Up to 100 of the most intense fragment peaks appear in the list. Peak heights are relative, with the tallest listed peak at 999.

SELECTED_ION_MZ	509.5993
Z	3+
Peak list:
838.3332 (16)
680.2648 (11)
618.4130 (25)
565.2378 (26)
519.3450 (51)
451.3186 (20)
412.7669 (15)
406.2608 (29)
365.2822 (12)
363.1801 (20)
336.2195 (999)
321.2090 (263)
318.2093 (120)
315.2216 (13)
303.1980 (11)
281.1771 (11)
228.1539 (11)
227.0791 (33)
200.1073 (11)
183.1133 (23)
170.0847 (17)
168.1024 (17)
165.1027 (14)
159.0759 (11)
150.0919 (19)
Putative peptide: [TMTpro]-TIVASADSDMGR, probability 90%
Calculated mass: 1525.7731 Da; Error: +1.9 ppm; Precursor neutral mass: 1525.776 Da
Fragment ions:
* 519.3450 = b2+
* 406.2608 = b1+
* 565.2378 = y5+
* 618.4130 = b3+
* 363.1801 = y3+
* 838.3332 = y8+
* 680.2648 = y6+

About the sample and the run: The sample was digested using trypsin. Spectra from Orbitrap Exploris 480. The software merged each recognised isotope cluster into one peak at charge 1.